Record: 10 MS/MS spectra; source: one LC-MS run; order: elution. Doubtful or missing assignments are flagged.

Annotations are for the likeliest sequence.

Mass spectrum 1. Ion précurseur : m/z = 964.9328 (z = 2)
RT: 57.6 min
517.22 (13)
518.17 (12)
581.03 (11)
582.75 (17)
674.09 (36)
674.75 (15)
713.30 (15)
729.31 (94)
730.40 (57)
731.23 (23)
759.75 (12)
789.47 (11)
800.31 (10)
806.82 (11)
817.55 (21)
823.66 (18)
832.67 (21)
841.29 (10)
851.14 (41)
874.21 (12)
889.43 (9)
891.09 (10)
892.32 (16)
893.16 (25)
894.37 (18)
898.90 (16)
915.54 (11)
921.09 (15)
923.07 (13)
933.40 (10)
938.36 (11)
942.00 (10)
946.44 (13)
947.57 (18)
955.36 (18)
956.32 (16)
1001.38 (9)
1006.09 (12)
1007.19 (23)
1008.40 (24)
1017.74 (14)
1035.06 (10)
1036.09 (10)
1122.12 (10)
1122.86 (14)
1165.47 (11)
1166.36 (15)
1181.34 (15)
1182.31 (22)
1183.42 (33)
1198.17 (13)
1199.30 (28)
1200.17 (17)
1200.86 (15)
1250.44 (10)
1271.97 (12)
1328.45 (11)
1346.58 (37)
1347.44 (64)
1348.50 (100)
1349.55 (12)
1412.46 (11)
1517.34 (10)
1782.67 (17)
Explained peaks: 517.22 y4+, 729.31 y6+ +PD, 892.32 y7+ +Y, 1346.58 y11+, 674.09 y11++, 581.03 b5+, 1181.34 b10-NH3+, 730.40 y6+ M+1
Best candidate: FFDGNPQDNYPDQLEK via the M+2 peak
Confidence: 60%
Could also be: FFDGNPQDN[Deamidated]YPDQLEK via the M+1 peak (confidence 35%)
The 1 Da shift has two readings: isotope or deamidation.

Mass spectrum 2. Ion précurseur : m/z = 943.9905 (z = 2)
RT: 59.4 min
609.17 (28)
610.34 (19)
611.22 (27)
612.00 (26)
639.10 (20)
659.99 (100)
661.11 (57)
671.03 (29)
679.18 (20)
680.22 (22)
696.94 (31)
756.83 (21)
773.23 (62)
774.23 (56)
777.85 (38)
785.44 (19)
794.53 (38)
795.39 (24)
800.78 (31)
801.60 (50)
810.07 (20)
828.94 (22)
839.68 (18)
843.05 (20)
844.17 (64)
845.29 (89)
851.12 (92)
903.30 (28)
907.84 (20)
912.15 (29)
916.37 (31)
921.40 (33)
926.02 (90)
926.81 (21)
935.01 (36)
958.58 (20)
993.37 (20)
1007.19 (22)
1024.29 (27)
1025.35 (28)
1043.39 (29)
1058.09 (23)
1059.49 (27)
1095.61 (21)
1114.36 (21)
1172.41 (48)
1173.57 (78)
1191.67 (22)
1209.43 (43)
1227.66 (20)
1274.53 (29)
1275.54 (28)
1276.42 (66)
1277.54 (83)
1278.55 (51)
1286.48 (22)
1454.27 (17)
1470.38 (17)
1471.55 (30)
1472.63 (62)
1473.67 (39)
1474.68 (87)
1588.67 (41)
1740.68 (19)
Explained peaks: 659.99 y5+, 773.23 y6+ +L, 844.17 y7+ +A, 1172.41 y10+ +NTL, 794.53 y15++, 851.12 y16++ +L, 785.44 y15-H2O++, 912.15 b10-NH3+, 1024.29 b11-H2O+, 1025.35 b11-NH3+
Best candidate: NALGGTSINTLALNQENR via the M+1 peak
Confidence: 35%
Could also be: NALGGTSINTLALNQEN[Deamidated]R (confidence 20%); NALGGTSINTLALN[Deamidated]QENR (confidence 15%); NALGGTSIN[Deamidated]TLALNQENR (confidence 10%)
The 1 Da shift has two readings: isotope or deamidation.

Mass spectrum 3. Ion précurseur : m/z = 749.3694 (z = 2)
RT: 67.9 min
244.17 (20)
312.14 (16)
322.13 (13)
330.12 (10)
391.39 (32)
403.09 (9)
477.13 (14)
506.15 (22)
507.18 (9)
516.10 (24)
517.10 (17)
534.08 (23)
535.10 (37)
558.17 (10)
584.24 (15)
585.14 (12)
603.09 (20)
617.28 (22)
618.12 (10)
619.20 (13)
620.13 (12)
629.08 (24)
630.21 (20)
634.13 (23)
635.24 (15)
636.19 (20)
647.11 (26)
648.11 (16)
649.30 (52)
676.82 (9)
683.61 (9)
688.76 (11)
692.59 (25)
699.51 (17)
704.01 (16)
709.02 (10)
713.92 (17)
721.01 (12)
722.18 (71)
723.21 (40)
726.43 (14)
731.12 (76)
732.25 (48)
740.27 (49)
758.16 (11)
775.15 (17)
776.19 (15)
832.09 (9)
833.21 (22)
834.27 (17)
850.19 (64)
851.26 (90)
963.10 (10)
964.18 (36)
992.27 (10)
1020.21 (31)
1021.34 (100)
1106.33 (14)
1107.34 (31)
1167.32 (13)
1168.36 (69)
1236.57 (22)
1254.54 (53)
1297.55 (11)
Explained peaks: 244.17 y2+ +PK, 506.15 y4+ +DF, 722.18 y6+ +SE, 851.26 y7+ +Q[Deamidated], 964.18 y8+ +I, 1021.34 y9+ +G, 1168.36 y10+ +F, 1297.55 y11+ +E, 649.30 y11++, 330.12 b3+ +LSE, 477.13 b4+ +F, 534.08 b5+ +G, 647.11 b6+ +I, 992.27 b9+ +Q[Deamidated]SE, 1107.34 b10+ +D, 1254.54 b11+ +F, 833.21 y7-H2O+, 516.10 b5-H2O+, 758.16 b7-H2O+, 619.20 a6+, 740.27 parent-H2O++, 507.18 y4+ M+1, 723.21 y6+ M+1
Best candidate: LSEFGIQ[Deamidated]SEDFPK
Confidence: 50%
Could also be: LSEFGIQSEDFPK via the M+1 peak (confidence 40%)
The 1 Da shift has two readings: isotope or deamidation.

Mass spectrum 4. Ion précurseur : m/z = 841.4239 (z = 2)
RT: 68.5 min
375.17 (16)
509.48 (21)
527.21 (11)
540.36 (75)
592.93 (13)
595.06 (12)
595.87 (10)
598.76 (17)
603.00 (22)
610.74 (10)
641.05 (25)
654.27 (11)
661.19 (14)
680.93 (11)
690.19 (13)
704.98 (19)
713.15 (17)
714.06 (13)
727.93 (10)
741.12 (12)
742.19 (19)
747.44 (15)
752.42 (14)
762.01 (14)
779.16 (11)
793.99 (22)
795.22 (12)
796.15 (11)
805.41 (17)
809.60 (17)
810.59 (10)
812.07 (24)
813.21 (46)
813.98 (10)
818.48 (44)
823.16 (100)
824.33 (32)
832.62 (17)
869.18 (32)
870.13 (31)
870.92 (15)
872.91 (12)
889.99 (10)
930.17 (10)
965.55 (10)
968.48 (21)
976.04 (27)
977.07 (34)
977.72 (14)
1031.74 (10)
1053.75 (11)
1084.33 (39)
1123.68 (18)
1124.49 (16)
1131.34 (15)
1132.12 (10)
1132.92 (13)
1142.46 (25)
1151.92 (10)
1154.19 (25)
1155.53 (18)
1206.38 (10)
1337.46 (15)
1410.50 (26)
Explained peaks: 540.36 y5+, 641.05 y6+ +T, 869.18 y7+ +C[Nethylmaleimide], 1154.19 y10+ +ADV, 527.21 b6+, 713.15 b8+ +AD, 812.07 b9+ +V
Best candidate: LAASAIADVC[Nethylmaleimide]TPGNPR via the M+1 peak
Confidence: 80%

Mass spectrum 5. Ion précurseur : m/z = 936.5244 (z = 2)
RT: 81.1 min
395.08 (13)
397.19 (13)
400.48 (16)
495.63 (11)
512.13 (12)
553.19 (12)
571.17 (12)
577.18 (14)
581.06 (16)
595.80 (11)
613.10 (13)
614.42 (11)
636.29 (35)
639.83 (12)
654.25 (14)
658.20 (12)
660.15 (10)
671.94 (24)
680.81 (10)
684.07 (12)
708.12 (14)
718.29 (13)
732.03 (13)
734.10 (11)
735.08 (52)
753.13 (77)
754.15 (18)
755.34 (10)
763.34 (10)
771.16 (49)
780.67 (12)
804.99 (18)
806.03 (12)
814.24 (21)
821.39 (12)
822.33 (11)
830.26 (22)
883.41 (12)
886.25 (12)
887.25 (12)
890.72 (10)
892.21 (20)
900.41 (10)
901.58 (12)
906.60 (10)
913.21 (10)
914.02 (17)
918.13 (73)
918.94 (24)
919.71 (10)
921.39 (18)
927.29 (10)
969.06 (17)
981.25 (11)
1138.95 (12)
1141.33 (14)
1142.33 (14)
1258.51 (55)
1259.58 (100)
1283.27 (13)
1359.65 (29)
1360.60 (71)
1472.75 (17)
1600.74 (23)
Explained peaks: 886.25 y8+, 1259.58 y11+ +PLY, 1360.60 y12+ +T, 680.81 y12++, 1359.65 b13+, 1472.75 b14+ +I, 1600.74 b15+ +Q
Best candidate: LVVTVTPLYSN[Deamidated]NGIQPR
Confidence: 15%
Could also be: LVVTVTPLYSNN[Deamidated]GIQPR (confidence 15%)

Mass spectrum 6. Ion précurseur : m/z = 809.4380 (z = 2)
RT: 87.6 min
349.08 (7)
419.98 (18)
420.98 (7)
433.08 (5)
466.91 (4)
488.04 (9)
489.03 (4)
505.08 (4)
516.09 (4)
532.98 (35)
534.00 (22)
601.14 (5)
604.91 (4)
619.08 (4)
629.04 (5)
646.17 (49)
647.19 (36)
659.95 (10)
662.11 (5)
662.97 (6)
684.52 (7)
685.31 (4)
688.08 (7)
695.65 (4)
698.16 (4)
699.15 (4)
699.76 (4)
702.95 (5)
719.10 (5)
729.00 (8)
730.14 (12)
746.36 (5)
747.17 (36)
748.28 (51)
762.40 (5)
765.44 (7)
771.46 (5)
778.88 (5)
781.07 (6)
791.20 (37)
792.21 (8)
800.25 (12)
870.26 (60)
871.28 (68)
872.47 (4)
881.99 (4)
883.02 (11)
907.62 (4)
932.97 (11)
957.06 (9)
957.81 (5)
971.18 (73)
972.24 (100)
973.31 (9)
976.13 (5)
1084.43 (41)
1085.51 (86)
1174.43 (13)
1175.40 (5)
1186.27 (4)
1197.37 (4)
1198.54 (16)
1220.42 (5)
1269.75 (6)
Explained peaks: 659.95 y6+, 870.26 y8+ +PI, 971.18 y9+ +T, 1084.43 y10+ +I, 1197.37 y11+ +I, 349.08 b3+ +GYQ, 419.98 b4+ +A, 532.98 b5+ +I, 646.17 b6+ +I, 747.17 b7+ +T, 516.09 b5-NH3+, 629.04 b6-NH3+, 730.14 b7-NH3+, 505.08 a5+
Best candidate: GYQAIITPIDIAGER via the M+1 peak
Confidence: 95%
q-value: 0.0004

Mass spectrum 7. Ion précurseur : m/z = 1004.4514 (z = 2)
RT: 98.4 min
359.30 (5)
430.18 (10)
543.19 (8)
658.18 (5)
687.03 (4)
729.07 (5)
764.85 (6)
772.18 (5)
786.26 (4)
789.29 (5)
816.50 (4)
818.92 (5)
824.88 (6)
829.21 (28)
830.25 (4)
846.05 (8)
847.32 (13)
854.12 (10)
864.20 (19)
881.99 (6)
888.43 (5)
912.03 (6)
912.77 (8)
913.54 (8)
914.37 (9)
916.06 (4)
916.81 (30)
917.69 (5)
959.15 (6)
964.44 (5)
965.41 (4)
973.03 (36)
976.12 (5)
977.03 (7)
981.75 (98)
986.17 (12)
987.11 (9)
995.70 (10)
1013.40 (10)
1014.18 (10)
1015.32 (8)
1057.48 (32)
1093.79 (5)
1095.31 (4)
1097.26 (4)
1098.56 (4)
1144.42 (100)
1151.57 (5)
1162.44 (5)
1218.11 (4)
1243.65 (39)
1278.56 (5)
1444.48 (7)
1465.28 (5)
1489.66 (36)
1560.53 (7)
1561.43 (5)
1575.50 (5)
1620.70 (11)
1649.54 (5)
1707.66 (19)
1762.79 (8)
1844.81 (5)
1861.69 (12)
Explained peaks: 359.30 y3+ +LVK, 430.18 y4+ +A, 543.19 y5+ +I, 658.18 y6+ +D, 772.18 y7+ +N, 829.21 y8+ +G, 1057.48 y9+ +C[Nethylmaleimide], 1144.42 y10+ +S, 1243.65 y11+ +V, 846.05 b6-NH3+, 1560.53 b12-NH3+, 995.70 parent-NH3++, 830.25 y8+ M+1, 1561.43 b12-NH3+ M+1
Best candidate: WN[Deamidated]SM[Oxidation]C[Nethylmaleimide]VSC[Nethylmaleimide]GNDIALVK via the M+1 peak
Confidence: 60%
Could also be: WNSM[Oxidation]C[Nethylmaleimide]VSC[Nethylmaleimide]GNDIALVK via the M+2 peak (confidence 30%)
The 1 Da shift has two readings: isotope or deamidation.

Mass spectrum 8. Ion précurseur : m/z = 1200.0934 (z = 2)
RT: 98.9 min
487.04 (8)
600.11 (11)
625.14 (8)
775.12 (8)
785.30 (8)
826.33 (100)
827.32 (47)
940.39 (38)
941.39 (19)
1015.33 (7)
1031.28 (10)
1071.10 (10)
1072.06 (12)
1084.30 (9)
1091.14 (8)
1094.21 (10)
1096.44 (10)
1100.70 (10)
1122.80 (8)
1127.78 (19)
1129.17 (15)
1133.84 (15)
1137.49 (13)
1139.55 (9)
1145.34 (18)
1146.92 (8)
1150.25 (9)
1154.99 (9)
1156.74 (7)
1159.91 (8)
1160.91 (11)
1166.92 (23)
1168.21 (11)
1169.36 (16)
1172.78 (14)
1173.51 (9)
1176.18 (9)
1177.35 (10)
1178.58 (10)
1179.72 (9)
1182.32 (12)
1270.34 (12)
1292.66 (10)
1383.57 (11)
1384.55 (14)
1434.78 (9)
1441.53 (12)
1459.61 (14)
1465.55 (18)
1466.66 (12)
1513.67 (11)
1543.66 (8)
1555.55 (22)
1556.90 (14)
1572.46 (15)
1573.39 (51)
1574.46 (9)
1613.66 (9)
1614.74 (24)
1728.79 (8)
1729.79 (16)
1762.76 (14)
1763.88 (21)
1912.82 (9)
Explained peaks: 487.04 y4+, 600.11 y5+ +L, 826.33 y7+ +PE, 940.39 y8+ +N, 1384.55 y12+, 1513.67 y13+ +E, 1614.74 y14+ +T, 1729.79 y15+ +D, 785.30 b6+, 1015.33 b8+ +TE, 1459.61 b12+, 1573.39 b13+ +N, 1912.82 b16+ +PEL, 1441.53 b12-H2O+, 1555.55 b13-H2O+, 827.32 y7+ M+1, 941.39 y8+ M+1, 1574.46 b13+ M+1
Best candidate: MIYYVDTEN[Deamidated]TDLNPELQAIR
Confidence: 60%
Could also be: MIYYVDTENTDLN[Deamidated]PELQAIR (confidence 30%)

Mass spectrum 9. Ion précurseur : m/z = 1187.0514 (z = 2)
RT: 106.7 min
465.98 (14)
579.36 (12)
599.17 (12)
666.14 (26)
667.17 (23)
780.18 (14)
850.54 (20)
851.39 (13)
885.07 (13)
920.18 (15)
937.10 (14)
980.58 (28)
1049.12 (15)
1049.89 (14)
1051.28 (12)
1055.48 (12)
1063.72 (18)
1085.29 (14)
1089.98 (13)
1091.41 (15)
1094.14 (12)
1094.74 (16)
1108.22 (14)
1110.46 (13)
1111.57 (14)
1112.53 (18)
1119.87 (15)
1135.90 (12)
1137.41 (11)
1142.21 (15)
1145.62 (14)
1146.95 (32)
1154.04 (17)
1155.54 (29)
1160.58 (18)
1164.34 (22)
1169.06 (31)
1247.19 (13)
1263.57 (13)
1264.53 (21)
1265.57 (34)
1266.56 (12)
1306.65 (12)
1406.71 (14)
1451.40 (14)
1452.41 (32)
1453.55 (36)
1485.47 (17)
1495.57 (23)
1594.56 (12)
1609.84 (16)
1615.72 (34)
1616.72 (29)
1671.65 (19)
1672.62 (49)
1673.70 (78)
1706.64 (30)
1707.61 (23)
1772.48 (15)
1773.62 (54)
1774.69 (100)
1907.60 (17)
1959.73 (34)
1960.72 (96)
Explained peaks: 465.98 y4+, 579.36 y5+ +L, 666.14 y6+ +S, 850.54 y8+ +AL, 1451.40 y12+, 1671.65 y14+ +GY, 1772.48 y15+ +T, 599.17 b5+, 920.18 b8+ +TGY, 1263.57 b10+ +C[Nethylmaleimide]D, 1091.41 y10-NH3+, 1774.69 b15-H2O+, 851.39 y8+ M+1
Best candidate: GQQVWTGYC[Nethylmaleimide]DEEALSLGVYK via the M+2 peak
Confidence: 70%

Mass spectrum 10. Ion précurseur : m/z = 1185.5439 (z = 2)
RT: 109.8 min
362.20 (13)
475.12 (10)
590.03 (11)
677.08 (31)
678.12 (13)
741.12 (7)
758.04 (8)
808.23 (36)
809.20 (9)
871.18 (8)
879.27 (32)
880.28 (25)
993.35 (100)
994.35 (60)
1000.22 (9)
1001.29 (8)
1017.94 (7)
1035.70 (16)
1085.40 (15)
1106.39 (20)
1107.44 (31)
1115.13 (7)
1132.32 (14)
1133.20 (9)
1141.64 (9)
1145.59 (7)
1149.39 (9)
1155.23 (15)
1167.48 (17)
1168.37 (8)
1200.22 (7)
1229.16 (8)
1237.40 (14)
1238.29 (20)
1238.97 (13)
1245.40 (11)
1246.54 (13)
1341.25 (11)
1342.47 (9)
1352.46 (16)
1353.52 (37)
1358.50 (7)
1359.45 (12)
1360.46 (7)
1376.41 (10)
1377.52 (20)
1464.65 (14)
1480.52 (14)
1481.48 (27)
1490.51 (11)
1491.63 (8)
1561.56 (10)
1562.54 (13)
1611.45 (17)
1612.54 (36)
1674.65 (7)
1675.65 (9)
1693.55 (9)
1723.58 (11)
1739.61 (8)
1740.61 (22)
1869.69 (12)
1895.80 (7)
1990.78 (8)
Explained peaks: 362.20 y3+ +SQK, 475.12 y4+ +I, 590.03 y5+ +D, 808.23 y7+ +MS, 879.27 y8+ +A, 994.35 y9+ +N[Deamidated], 1107.44 y10+ +I, 1238.29 y11+ +M, 1353.52 y12+ +D, 1481.48 y13+ +Q, 1612.54 y14+ +M, 1740.61 y15+ +Q, 1869.69 y16+ +E, 1085.40 y19++ +VSN, 758.04 b7+, 1132.32 b10+ +MQD, 1376.41 b12+ +MI, 1562.54 b14+ +N[Deamidated]A, 1693.55 b15+ +M, 1895.80 b17+ +SD, 1723.58 y15-NH3+, 871.18 b8-H2O+, 1000.22 b9-NH3+, 1245.40 b11-H2O+, 1358.50 b12-H2O+, 1359.45 b12-NH3+, 1675.65 b15-H2O+, 1990.78 b18-H2O+, 677.08 y6+ or y12++, 809.20 y7+ M+1, 1133.20 b10+ M+1, 1360.46 b12-NH3+ M+1
Best candidate: LSVSNEQMQDMIN[Deamidated]AMSDISQK
Confidence: 65%
Could also be: LSVSNEQMQDMINAMSDISQK via the M+1 peak (confidence 20%)
The 1 Da shift has two readings: isotope or deamidation.

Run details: Enzyme used for proteolysis: trypsin. Instrument: Orbitrap Fusion Lumos; fragmentation: CID. Fragments were measured at unit resolution, so match them within 0.5 m/z.